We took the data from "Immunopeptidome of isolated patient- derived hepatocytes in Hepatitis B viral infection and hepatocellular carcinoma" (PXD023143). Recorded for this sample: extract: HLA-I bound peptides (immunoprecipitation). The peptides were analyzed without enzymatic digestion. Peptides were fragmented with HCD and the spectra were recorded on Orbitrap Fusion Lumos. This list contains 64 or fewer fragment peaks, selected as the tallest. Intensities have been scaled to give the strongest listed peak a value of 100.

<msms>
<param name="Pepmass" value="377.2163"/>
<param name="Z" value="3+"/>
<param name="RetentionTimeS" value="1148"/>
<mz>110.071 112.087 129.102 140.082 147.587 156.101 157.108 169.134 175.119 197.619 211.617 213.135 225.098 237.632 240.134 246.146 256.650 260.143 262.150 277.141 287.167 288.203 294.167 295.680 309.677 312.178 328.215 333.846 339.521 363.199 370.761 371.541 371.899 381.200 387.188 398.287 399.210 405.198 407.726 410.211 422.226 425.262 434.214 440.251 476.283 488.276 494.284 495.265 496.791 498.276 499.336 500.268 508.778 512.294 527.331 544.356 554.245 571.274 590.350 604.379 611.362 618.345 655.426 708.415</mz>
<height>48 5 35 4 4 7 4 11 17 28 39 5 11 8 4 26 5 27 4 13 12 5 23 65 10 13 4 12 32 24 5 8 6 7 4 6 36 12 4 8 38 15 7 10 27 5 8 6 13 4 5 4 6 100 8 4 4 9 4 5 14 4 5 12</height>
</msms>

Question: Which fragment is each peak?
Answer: y2 +RL (288.203), y3 +H (425.262), y3++ (213.135), y4 +S (512.294), y4++ (256.650), y5 +V (611.362), y6 +P (708.415), y8++ +RQ (496.791), b2 +HR (294.167), b2++ (147.587), b3 +Q (422.226), b3++ (211.617), b4++ +P (260.143), b5 +V (618.345), b5++ (309.677), y4-H2O (494.284), y4-NH3 (495.265), y8-NH3++ (488.276), b2-NH3 (277.141), b3-NH3 (405.198), a5 (590.350), prec-NH3+++ (371.541), int SH (225.098), int SHR (381.200), immonium H (110.071), immonium R-NH3 (112.087)

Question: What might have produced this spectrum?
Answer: HRQPVSHRL (confidence 99%)

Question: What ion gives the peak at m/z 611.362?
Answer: The ion y5 accounts for m/z 611.362: the last 5 residues (VSHRL), charge 1+.

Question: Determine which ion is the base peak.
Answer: The peak at m/z 512.294 is assigned to y4, which represents the last 4 residues (SHRL), charge 1+.

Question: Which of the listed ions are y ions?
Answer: y2, y3, y4, y5, y6 and y8.